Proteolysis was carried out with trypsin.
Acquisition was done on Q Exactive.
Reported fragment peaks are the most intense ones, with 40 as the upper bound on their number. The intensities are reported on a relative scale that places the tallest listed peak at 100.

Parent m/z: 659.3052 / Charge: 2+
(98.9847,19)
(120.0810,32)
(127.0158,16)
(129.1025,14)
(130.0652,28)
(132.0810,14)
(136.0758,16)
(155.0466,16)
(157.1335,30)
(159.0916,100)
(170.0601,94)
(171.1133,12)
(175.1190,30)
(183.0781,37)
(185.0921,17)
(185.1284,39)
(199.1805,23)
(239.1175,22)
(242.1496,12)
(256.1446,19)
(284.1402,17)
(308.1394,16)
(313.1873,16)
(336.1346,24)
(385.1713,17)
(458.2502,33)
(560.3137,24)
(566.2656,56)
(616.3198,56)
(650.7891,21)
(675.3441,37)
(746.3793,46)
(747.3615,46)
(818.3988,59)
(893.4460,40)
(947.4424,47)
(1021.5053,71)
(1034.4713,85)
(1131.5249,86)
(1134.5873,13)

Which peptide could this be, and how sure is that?
WPSEAMGTPWR
ID confidence: very high, 99%
Other candidates: nothing close

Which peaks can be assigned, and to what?
y1	175.1190
y3	458.2502
y5	616.3198
y6	747.3615
y7	818.3988
y8	947.4424
y9	1034.4713
y10	1131.5249
y10²⁺	566.2656
b2	284.1402
a2	256.1446
p-NH3²⁺	650.7891
PS internal	185.0921
PSEA internal	385.1713
immonium W	159.0916

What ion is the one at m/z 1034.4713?
The m/z 1034.4713 peak is y9, meaning the last 9 residues (SEAMGTPWR), charge 1+.

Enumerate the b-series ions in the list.
b2.